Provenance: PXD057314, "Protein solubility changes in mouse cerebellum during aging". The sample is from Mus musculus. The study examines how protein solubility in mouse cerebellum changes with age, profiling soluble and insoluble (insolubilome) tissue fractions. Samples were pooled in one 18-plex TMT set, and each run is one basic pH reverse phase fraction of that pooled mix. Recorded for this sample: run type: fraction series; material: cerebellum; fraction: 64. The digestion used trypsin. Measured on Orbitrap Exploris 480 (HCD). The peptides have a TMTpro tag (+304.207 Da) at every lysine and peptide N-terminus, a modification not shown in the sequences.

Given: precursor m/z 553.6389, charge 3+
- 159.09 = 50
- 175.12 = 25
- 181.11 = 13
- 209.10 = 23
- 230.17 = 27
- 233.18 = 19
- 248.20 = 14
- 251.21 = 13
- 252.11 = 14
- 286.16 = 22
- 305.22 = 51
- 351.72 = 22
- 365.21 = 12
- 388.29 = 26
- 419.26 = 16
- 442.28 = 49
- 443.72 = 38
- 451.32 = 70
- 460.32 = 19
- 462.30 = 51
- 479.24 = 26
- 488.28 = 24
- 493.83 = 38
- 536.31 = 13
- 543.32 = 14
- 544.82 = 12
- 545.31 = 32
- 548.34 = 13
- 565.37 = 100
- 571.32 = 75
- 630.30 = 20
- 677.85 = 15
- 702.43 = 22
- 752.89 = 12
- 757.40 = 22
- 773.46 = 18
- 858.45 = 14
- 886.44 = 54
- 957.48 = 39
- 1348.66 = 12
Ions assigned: y1 +K at 451.32; y2 +N at 565.37; y3 +H at 702.43; y3²⁺ at 351.72; y4 +A at 773.46; b1 +H at 442.28; b2 +E at 571.32; b2²⁺ at 286.16; b3 +W at 757.40; b4 +E at 886.44; b4²⁺ at 443.72; b5 +A at 957.48; b5²⁺ at 479.24; y2-NH3 at 548.34; a2 at 543.32; a4 at 858.45; internal AH-CO at 181.11; internal AH at 209.10; internal HN at 252.11; W immonium at 159.09; whole tag at 305.22
Shortlist:
  HEWEAHNK, secure
Modifications: only the fixed ones; Elemental formula: C62[13C]14H113N17[15N]4O20; Calculated monoisotopic mass: 1657.8822 Da; Error: +7.6 ppm; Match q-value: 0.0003; Organism: Mus musculus; Residues whose order the peaks leave open: none